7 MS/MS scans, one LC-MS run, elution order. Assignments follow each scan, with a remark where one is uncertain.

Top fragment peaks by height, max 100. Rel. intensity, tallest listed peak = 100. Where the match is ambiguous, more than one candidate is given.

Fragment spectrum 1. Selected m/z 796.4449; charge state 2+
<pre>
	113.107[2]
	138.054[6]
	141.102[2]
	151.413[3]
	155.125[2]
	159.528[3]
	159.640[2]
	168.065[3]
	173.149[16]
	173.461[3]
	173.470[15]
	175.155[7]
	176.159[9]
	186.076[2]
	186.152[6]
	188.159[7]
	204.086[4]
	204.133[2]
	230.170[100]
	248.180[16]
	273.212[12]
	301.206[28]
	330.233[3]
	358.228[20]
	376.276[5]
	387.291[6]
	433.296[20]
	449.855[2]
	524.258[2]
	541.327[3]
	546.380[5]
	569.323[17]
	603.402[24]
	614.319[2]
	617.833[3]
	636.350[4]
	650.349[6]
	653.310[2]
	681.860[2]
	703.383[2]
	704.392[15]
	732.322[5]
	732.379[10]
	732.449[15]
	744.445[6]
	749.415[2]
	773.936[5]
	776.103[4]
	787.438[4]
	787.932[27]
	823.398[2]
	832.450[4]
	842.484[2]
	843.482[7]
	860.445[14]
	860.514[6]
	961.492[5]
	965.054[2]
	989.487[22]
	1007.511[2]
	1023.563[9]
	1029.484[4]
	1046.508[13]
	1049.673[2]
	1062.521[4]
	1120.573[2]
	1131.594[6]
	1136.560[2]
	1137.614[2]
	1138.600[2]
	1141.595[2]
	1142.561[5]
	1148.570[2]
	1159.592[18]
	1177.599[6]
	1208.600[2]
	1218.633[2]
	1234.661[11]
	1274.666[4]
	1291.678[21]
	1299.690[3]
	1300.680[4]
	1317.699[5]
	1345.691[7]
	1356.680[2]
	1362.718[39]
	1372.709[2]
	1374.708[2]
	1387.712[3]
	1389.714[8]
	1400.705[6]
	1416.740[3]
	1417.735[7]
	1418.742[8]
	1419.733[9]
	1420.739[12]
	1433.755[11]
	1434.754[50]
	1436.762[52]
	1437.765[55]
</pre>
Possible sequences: not identified
Neutral mass: 1590.875 Da

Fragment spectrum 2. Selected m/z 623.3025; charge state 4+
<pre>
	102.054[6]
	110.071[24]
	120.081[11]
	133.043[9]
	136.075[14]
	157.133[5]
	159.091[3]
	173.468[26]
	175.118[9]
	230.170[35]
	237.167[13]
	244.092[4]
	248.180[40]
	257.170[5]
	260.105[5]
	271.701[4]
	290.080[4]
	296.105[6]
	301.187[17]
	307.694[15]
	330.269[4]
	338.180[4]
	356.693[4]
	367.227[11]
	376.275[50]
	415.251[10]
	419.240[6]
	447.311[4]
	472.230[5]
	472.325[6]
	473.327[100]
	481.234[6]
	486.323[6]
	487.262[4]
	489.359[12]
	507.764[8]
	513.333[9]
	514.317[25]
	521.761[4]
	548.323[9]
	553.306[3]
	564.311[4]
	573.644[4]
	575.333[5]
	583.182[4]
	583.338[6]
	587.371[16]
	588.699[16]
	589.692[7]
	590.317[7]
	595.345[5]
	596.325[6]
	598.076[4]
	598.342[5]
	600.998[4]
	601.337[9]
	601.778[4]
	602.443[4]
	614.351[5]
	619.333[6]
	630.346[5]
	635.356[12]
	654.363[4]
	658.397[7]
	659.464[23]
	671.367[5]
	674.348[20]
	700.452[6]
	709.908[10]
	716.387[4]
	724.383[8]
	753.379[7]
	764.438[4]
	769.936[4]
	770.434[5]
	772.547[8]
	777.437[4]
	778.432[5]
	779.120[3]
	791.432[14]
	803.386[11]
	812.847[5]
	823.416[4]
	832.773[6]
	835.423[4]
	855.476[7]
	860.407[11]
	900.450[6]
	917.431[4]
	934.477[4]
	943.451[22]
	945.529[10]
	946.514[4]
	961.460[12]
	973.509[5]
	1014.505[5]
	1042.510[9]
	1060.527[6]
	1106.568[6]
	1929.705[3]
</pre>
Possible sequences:
* (+229.16)-AGGVC(+57.02)EGTVC(+57.02)YSGDM(+15.99)LNPK(+229.16) as its M+1 isotope (near certain)
Formula: C98[13C]8H171N25[15N]2O35S3 | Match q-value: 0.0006 | Species: Chaetomium thermophilum | Neutral mass: 2489.181 Da (M+1 peak)
Explained peaks: {"473.33": "y2", "376.28": "y1", "230.17": "cleaved tag", "514.32": "b4", "943.45": "b8-H2O", "674.35": "b5", "587.37": "y3", "136.08": "imm. Y", "237.17": "y2++", "961.46": "b8", "803.39": "b6", "860.41": "b7", "415.25": "b3", "133.04": "imm. C(cam)", "1042.51": "b9-H2O", "700.45": "y4", "1060.53": "b9", "1106.57": "y8", "486.32": "a4", "102.05": "imm. E"}

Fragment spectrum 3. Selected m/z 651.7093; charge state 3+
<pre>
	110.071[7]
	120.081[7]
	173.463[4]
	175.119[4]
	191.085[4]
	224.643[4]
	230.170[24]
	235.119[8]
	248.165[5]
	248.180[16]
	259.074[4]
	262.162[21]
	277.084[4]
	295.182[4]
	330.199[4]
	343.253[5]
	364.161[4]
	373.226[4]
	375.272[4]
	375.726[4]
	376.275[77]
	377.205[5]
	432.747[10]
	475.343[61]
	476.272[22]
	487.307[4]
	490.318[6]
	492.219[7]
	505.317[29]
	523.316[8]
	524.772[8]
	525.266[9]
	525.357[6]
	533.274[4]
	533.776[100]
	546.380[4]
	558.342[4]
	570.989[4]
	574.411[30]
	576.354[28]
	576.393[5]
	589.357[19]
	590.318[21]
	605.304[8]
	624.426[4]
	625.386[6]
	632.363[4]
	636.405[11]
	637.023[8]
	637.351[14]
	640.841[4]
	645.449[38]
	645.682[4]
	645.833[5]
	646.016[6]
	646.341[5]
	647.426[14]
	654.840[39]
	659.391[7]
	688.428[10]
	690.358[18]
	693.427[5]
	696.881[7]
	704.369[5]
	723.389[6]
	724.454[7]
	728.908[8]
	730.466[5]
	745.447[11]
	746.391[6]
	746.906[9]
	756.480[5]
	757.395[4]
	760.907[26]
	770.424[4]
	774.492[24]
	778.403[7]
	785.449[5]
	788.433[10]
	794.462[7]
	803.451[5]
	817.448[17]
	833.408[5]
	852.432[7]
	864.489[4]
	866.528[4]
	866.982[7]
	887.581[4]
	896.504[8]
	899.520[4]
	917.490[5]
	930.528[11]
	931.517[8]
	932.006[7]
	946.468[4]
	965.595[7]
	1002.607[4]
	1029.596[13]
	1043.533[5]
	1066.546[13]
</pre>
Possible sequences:
* (+229.16)-VH(+57.02)IGGNSDLEAVVK(+229.16) (likely)
Neutral mass: 1952.106 Da
Explained peaks: {"533.78": "b8++", "376.28": "y1", "475.34": "y2", "654.84": "b10++", "645.45": "y4", "574.41": "y3", "774.49": "y5", "230.17": "cleaved tag", "590.32": "b9++", "262.16": "b2++", "690.36": "b11++", "1066.55": "b8", "636.41": "b3", "432.75": "b6++", "525.27": "b8-NH3++", "524.77": "b8-H2O++", "523.32": "b2", "110.07": "imm. H", "693.43": "b4", "646.34": "b10-H2O++ 13C", "756.48": "y5-H2O", "645.83": "b10-H2O++", "887.58": "y6", "1002.61": "y7", "864.49": "b6", "375.73": "b5++"}

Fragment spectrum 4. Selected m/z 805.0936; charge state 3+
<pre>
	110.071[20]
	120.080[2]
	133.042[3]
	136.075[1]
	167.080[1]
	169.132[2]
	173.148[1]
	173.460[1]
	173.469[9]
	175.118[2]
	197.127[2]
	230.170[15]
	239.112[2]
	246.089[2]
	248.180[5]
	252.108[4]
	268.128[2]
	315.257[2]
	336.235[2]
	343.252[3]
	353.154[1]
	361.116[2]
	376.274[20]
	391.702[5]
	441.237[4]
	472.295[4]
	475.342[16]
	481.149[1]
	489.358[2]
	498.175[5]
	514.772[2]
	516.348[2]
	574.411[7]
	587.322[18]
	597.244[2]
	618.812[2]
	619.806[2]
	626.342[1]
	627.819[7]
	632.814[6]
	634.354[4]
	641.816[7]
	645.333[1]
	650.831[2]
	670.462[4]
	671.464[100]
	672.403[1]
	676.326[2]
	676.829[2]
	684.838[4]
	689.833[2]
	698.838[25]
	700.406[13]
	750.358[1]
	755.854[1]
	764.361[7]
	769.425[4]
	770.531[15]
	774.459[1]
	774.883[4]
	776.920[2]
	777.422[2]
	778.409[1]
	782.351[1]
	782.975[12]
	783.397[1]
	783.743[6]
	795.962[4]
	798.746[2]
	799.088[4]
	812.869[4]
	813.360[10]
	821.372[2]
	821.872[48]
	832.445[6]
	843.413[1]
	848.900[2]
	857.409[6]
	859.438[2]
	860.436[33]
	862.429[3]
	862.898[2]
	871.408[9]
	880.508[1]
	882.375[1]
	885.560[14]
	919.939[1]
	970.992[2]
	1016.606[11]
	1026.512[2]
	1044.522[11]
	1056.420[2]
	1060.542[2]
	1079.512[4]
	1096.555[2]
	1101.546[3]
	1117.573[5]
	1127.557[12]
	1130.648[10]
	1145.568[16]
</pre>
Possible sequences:
* (+229.16)-LEDLC(+57.02)PSTHNMDVPVVK(+229.16) as its M+1 isotope (near certain)
Formula: C99[13C]8H176N24[15N]2O32S2 | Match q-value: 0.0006 | Species: Chaetomium thermophilum | Neutral mass: 2412.259 Da (M+1 peak)
Explained peaks: {"671.46": "y4", "821.87": "b12++", "860.44": "b5", "698.84": "b10++", "110.07": "imm. H", "376.27": "y1", "587.32": "b3", "1145.57": "b8", "475.34": "y2", "770.53": "y5", "230.17": "cleaved tag", "885.56": "y6", "700.41": "b4", "1127.56": "b8-H2O", "1016.61": "y7", "1044.52": "b7", "813.36": "b12-NH3++", "1130.65": "y8", "871.41": "b13++", "764.36": "b11++", "574.41": "y3", "641.82": "b9++", "632.81": "b9-H2O++", "832.45": "a5", "498.18": "HNMD internal", "1117.57": "a8", "252.11": "HN internal", "634.35": "y9++", "799.09": "precursor-NH3+++", "812.87": "b12-H2O++", "472.30": "b2", "133.04": "imm. C(cam)", "343.25": "b1", "169.13": "VP-CO internal", "361.12": "NMD internal", "315.26": "a1", "777.42": "y12++ 13C", "1026.51": "b7-H2O", "862.90": "b13-NH3++", "776.92": "y12++", "197.13": "VP internal", "689.83": "b10-H2O++", "239.11": "TH internal", "336.24": "y4++", "970.99": "y15++", "246.09": "NM internal", "919.94": "b14++", "353.15": "THN internal"}

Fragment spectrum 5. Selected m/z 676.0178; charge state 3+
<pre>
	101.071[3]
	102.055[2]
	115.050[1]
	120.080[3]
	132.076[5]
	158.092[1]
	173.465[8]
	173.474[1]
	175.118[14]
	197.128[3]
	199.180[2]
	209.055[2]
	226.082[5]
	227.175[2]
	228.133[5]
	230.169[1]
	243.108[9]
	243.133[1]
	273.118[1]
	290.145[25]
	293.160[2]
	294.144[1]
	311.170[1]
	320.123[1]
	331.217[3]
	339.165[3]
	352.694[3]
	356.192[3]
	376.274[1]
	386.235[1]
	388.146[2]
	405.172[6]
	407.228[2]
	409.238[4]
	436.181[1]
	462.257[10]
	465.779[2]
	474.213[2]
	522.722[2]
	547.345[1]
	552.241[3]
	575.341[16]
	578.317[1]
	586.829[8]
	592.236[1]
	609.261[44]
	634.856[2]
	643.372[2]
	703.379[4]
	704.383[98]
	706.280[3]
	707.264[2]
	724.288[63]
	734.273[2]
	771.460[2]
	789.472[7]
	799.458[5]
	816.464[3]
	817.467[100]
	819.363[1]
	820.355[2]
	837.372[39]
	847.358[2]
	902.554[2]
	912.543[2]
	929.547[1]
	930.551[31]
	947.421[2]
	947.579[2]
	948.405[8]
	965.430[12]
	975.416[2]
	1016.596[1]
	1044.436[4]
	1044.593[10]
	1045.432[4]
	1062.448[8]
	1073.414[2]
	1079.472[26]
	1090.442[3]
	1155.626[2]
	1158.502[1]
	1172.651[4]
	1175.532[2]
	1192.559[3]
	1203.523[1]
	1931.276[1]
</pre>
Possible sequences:
* (+229.16)-TM(+15.99)LELLNQLDGFDDR as its M+1 isotope (very likely)
Formula: C84[13C]4H142N21[15N]O30S | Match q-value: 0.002 | Species: Chaetomium thermophilum | Neutral mass: 2025.032 Da (M+1 peak)
Explained peaks: {"724.29": "y6", "609.26": "y5", "837.37": "y7", "1079.47": "y9", "290.15": "y2", "175.12": "y1", "965.43": "y8", "948.41": "y8-NH3", "1062.45": "y9-NH3", "405.17": "y3", "706.28": "y6-H2O", "1192.56": "y10", "120.08": "imm. F", "356.19": "LNQ internal", "101.07": "imm. Q", "331.22": "b1", "552.24": "y4", "707.26": "y6-NH3", "947.42": "y8-H2O", "102.06": "imm. E", "474.21": "y8-H2O++", "388.15": "y3-NH3", "1175.53": "y10-NH3", "230.17": "cleaved tag", "273.12": "y2-NH3", "819.36": "y7-H2O", "592.24": "y5-NH3", "320.12": "DGF internal", "158.09": "y1-NH3"}

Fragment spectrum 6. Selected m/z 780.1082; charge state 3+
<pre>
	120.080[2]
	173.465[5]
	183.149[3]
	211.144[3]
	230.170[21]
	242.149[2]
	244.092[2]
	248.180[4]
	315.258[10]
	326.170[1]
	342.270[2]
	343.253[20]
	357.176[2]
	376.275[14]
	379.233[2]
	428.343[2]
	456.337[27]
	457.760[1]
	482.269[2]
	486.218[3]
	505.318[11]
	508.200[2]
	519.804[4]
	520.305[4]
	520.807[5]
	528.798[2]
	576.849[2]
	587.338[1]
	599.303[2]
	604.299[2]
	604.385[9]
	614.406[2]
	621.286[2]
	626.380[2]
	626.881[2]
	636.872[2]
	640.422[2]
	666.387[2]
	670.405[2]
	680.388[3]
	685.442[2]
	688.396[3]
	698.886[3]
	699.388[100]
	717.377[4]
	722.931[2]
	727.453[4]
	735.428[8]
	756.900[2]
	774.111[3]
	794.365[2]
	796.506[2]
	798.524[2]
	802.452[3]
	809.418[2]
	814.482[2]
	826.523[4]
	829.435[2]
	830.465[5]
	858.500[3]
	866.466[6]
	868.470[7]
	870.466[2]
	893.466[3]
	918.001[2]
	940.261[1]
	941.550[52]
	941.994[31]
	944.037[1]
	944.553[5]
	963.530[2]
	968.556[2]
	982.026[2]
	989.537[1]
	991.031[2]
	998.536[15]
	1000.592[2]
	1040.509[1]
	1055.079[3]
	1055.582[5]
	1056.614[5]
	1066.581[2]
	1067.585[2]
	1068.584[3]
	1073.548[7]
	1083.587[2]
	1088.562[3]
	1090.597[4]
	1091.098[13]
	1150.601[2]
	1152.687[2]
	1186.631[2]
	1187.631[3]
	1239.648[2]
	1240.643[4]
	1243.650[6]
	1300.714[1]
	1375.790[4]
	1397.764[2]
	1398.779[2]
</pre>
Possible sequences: no reliable match
Neutral mass: 2337.303 Da

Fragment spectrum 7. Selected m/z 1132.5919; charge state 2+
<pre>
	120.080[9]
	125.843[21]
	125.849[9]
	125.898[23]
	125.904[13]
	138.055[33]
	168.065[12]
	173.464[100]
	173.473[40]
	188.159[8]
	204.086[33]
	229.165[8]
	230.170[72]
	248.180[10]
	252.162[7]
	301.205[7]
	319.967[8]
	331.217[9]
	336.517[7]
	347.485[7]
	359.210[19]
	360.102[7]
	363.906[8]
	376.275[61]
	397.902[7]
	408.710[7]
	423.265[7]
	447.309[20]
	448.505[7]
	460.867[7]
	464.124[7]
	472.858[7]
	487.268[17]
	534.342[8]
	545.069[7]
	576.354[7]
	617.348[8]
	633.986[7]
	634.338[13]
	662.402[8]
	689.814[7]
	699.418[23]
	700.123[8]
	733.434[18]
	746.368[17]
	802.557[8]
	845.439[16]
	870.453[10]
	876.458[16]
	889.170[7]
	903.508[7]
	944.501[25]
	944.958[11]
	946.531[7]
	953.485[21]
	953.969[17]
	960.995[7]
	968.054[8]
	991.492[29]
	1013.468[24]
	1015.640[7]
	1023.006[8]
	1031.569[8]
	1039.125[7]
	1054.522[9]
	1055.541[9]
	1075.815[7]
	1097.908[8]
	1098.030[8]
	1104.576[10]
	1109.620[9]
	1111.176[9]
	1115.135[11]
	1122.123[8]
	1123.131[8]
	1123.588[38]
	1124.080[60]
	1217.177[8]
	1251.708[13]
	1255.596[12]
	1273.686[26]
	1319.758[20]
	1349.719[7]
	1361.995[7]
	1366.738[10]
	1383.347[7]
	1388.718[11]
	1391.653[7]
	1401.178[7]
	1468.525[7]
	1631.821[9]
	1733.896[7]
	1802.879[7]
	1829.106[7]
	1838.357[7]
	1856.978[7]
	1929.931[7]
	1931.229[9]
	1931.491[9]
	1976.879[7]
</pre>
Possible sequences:
* (+229.16)-EQFLEDLEQALYASK(+229.16) with a sodium ion in place of a proton (+21.982 Da); the site is not settled (very likely)
Species: Chaetomium thermophilum | Neutral mass: 2263.169 Da
Explained peaks: {"230.17": "cleaved tag", "376.28": "y1", "1124.08": "precursor-NH3++", "1123.59": "precursor-H2O++", "991.49": "b6", "1273.69": "y9", "953.49": "y14++", "359.21": "b1", "487.27": "b2", "876.46": "b5", "634.34": "b3", "1255.60": "b8", "1388.72": "y10", "1104.58": "b7", "331.22": "a1", "120.08": "imm. F", "534.34": "y3"}

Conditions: This one is from Thermochaetoides thermophila. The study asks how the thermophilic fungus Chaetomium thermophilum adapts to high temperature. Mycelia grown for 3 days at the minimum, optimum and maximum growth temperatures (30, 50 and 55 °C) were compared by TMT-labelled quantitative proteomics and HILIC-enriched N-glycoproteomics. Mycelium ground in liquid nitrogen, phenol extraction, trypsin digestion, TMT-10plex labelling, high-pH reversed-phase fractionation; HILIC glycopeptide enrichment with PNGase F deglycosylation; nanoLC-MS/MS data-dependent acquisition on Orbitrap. Sample conditions: strain: CGMCC 3.17990; material: mycelium; medium: CCM medium; time: 3 days growth; temperature: 30, 50 and 55 °C mixed in one TMT set; fraction: 18. The digestion used trypsin. Acquisition: HCD on Q Exactive Plus.